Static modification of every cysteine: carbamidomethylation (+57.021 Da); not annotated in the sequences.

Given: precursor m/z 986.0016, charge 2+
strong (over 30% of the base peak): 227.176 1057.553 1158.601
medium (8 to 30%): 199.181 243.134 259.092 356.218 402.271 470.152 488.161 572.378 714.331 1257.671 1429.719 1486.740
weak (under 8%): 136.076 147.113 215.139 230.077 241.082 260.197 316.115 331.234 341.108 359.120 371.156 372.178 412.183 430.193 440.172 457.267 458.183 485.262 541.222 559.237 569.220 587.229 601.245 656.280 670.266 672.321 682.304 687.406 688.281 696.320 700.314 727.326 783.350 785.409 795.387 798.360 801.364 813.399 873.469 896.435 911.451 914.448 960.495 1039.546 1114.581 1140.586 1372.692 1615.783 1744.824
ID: ILEEGGDVTPSGEDGLAALK, confident, 99%
Theoretical neutral mass: 1969.9844 Da
Bonds covered: 16 of 19
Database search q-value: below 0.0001
Protein: Oxidoreductase, NAD-binding, myo-inositol 2-dehydrogenase (Esi_0110_0059, D7FHR9)
Protein positions: 330-349
Observed mass: 1969.989 Da
Stretches of unproven order: G12-E13, G15-L16
Interpreted peaks: y1 147.113, y2 260.197, y3 331.234, y4 402.271, y6 572.378, y7 687.406, y9 873.469, y10 960.495, y11 1057.553, y12 1158.601, y13 1257.671, y14 1372.692, y15 1429.719, y16 1486.740, y17 1615.783, y18 1744.824, b2 227.176, b3 356.218, b4 485.262, b7 714.331, b8 813.399, b9 914.448, y11-H2O 1039.546, y12-H2O 1140.586, b7-H2O 696.320, b8-H2O 795.387, b9-H2O 896.435, a2 199.181, a4 457.267, a8 785.409, int LE-CO 215.139, int GGD 230.077, int EE-H2O 241.082, int LE 243.134, int EE 259.092, int EEG 316.115, int EGGD 359.120, int PSGE 371.156, int LEE 372.178

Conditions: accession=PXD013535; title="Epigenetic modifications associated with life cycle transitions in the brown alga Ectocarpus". The sample was prepared from Ectocarpus siliculosus. Conditions of this sample: strain: Ec32; material: histones from isolated nuclei; extract: acid-extracted histones, SDS-PAGE gel band, protease digest. The digestion used trypsin. Instrument: Q Exactive HF-X (fragmentation by HCD).